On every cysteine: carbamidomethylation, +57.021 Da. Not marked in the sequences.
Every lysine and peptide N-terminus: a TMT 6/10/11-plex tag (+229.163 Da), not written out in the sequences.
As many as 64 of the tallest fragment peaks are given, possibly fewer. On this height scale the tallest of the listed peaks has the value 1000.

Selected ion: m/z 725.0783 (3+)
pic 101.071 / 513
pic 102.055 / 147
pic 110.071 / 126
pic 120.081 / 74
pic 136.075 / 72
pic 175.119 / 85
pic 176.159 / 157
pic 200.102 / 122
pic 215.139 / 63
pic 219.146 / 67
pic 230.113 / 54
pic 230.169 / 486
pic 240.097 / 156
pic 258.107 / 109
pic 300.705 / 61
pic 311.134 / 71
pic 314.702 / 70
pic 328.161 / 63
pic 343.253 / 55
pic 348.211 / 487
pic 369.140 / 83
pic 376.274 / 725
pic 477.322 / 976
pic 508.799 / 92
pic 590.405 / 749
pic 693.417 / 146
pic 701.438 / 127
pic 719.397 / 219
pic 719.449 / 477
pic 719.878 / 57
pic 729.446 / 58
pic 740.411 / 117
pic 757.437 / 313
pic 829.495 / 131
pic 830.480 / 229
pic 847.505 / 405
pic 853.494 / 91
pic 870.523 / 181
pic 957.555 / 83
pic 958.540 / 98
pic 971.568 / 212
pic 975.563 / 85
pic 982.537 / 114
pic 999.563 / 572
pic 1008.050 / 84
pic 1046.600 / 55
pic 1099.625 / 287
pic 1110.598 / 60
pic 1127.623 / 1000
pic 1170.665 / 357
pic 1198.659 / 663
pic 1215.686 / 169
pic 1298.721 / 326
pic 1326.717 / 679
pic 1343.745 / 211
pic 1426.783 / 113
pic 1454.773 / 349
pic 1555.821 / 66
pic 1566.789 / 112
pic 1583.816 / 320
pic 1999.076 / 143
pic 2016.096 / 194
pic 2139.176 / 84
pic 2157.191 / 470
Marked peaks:
* 376.274 = y1 +K
* 477.322 = y2 +T
* 590.405 = y3 +L
* 719.449 = y4 +E
* 847.505 = y5 +Q
* 975.563 = y6 +Q
* 1046.600 = y7 +A
* 343.253 = b1 +L
* 314.702 = b3(2+) +RE
* 757.437 = b4 +E
* 870.523 = b5 +L
* 999.563 = b6 +E
* 1127.623 = b7 +Q
* 1198.659 = b8 +A
* 1326.717 = b9 +Q
* 1454.773 = b10 +Q
* 1583.816 = b11 +E
* 701.438 = y4-18
* 829.495 = y5-18
* 830.480 = y5-17
* 957.555 = y6-18
* 958.540 = y6-17
* 740.411 = b4-17
* 853.494 = b5-17
* 982.537 = b6-17
* 1110.598 = b7-17
* 1566.789 = b11-17
* 729.446 = a4
* 971.568 = a6
* 1099.625 = a7
* 1170.665 = a8
* 1298.721 = a9
* 1426.783 = a10
* 1555.821 = a11
* 719.397 = precursor-17(3+)
* 200.102 = internal QA
* 215.139 = internal LT
* 230.113 = internal EQ-28
* 240.097 = internal EQ-18
* 258.107 = internal EQ
* 328.161 = internal QAQ
* 101.071 = Q immonium
* 102.055 = E immonium
* 230.169 = intact tag
Leading candidate: LREELEQAQQELTK
How sure: 99%
Competing matches: none
Mods: only the fixed ones
Chemical formula: C88[13C]8H163N23[15N]2O31
Monoisotopic mass: 2172.2156 Da
Bond coverage: 12 of 13
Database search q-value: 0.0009
Neutral mass: 2172.213 Da
Order not shown by the fragments: R2-E3

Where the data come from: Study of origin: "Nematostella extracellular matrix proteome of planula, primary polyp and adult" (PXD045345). Sample from Nematostella vectensis. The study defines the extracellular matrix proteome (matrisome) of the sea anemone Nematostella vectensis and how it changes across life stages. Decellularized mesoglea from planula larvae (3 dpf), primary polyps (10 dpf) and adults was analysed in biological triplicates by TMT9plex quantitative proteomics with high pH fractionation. Sample conditions: material: decellularized mesoglea (extracellular matrix). Digestion protease: trypsin. Tandem mass spectra were obtained on Q Exactive.